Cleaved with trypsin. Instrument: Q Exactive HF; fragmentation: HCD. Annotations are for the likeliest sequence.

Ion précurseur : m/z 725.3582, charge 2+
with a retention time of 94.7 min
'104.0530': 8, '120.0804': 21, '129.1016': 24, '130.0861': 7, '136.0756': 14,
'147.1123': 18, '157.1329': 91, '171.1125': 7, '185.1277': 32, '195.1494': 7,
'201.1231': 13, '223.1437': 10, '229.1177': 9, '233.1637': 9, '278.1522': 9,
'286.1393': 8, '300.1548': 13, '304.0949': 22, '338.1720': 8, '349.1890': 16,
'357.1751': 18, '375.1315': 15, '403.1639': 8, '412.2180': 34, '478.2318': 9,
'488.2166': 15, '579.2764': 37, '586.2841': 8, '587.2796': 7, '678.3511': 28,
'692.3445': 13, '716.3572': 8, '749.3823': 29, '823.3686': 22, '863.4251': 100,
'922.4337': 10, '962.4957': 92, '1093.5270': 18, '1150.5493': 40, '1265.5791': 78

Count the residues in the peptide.
14 residues in total.

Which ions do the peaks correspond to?
y_1: 147.1123
y_2: 278.1522
y_3: 349.1890
y_4: 478.2318
y_5: 579.2764
y_6: 678.3511
y_7: 749.3823
y_8: 863.4251
y_9: 962.4957
y_10: 1093.5270
y_11: 1150.5493
y_12: 1265.5791
b_2: 185.1277
b_3: 300.1548
b_4: 357.1751
b_5: 488.2166
b_6: 587.2796
y_1-H2O: 129.1016
y_1-NH3: 130.0861
a_2: 157.1329
p-H2O 2+: 716.3572
int(AV): 171.1125
int(VT): 201.1231
int(LD): 229.1177
int(LDG): 286.1393
int(DGM): 304.0949
int(DGMV): 403.1639
imm M: 104.0530

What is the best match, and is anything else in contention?
ALDGMVNAVTEAMK
How sure: 0.99

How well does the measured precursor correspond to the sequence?
The computed m/z is 725.3574; the error is therefore +1.0 ppm.

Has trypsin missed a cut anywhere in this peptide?
There are none.